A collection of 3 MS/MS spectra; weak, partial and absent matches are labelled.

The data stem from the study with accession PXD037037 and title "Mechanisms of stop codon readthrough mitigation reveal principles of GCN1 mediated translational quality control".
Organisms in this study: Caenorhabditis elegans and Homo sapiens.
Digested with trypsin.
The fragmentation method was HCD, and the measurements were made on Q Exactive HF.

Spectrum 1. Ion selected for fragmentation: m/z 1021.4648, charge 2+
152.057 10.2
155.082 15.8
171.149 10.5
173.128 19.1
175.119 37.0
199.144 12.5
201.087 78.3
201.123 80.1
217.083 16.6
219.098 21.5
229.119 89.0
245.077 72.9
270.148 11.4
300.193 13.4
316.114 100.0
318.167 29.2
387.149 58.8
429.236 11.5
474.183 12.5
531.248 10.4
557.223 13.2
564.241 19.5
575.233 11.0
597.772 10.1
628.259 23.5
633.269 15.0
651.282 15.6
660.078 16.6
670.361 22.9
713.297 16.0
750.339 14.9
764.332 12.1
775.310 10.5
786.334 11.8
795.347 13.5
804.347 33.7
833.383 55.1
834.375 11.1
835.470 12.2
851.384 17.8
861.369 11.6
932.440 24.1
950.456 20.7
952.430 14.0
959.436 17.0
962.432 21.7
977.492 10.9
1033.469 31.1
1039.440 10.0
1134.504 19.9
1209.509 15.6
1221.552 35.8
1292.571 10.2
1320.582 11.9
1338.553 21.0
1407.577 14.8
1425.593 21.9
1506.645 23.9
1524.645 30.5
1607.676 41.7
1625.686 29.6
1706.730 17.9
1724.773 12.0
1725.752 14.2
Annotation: 219.10 = y2; 318.17 = y3; 245.08 = b2; 316.11 = b3; 387.15 = b4; 474.18 = b5; 575.23 = b6; 775.31 = b8; 1209.51 = b12; 1338.55 = b13; 1425.59 = b14; 713.30 = b14^2; 1524.65 = b15; 1625.69 = b16; 1724.77 = b17; 201.09 = y2-H2O; 557.22 = b6-H2O; 628.26 = b7-H2O; 1407.58 = b14-H2O; 1506.65 = b15-H2O; 1607.68 = b16-H2O; 804.35 = b16-H2O^2; 1706.73 = b17-H2O; 217.08 = a2; 171.15 = internal-VV-CO; 173.13 = internal-VT-CO; 199.14 = internal-VV; 201.12 = internal-VT; 229.12 = internal-VE; 300.19 = internal-VTV; 429.24 = internal-TVVE; 564.24 = internal-PAHEE
First choice: DEAASTAEPAHEESVTVVEA
Match confidence: 99%
Could also be: none close
Modifications: none | Mass error: +1.3 ppm | Matched intensity: 63% | Order not shown by the fragments: D1-E2, A7-E8, P9-E12, E19-A20

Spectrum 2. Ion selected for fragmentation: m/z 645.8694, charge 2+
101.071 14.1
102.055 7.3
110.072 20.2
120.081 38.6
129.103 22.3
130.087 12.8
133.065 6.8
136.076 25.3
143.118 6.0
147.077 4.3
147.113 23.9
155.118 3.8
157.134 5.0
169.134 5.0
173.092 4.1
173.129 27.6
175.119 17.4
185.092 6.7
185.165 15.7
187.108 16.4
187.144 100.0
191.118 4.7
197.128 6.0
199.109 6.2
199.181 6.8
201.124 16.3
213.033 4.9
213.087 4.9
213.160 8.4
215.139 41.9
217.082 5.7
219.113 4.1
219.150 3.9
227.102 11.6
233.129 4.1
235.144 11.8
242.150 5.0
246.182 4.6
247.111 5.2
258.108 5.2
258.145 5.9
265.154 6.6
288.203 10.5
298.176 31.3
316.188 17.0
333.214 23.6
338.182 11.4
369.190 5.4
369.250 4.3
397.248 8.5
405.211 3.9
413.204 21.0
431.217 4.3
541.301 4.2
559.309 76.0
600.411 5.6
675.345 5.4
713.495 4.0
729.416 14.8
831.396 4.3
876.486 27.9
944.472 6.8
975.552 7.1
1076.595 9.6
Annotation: 147.11 = y1; 333.21 = y2; 559.31 = y4; 729.42 = y6; 876.49 = y7; 975.55 = y8; 1076.60 = y9; 215.14 = b2; 316.19 = b3; 129.10 = y1-H2O; 130.09 = y1-NH3; 541.30 = y4-H2O; 197.13 = b2-H2O; 298.18 = b3-H2O; 397.25 = b4-H2O; 187.14 = a2; 173.13 = internal-TV-CO; 199.11 = internal-PE-CO; 201.12 = internal-TV; 227.10 = internal-PE; 405.21 = internal-TVFG; 413.20 = internal-PEK[Carboxymethyl]; 102.06 = Imm-E; 120.08 = Imm-F
First choice: TLTVFGIPEK[Carboxymethyl]K
Match confidence: 75%
Could also be: none close

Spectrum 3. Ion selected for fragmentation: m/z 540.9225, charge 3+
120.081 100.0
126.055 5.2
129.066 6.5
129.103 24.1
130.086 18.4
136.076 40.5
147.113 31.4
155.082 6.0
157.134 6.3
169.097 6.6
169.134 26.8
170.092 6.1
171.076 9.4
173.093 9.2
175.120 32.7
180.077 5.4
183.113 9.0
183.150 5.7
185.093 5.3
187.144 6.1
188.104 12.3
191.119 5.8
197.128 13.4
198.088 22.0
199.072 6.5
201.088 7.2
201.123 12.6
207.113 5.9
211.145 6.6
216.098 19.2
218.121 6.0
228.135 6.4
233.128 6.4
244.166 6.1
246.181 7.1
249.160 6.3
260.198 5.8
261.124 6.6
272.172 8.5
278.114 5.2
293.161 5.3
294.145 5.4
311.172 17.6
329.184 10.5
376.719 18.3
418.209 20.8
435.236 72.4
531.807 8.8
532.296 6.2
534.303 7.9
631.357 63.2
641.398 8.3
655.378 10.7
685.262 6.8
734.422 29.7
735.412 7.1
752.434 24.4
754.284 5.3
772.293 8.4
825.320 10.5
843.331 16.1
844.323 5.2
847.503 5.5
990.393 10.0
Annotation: 175.12 = y1; 435.24 = y3; 218.12 = y3^2; 534.30 = y4; 631.36 = y5; 201.09 = b2; 685.26 = b6; 772.29 = b7; 843.33 = b8; 990.39 = b9; 418.21 = y3-NH3; 754.28 = b7-H2O; 825.32 = b8-H2O; 173.09 = a2; 169.13 = internal-PV-CO; 197.13 = internal-PV; 233.13 = internal-PY-CO; 261.12 = internal-PY; 120.08 = Imm-F; 136.08 = Imm-Y
First choice: AEM[Oxidation]AHESAFPVPYR
Match confidence: 90%
Could also be: AEMAH[Oxidation]ESAFPVPYR, 5%
Localization is not certain.
Modifications: oxidation on M3 | Mass error: +3.4 ppm | Matched intensity: 51% | Order not shown by the fragments: A1-E2, M3-E6, P12-Y13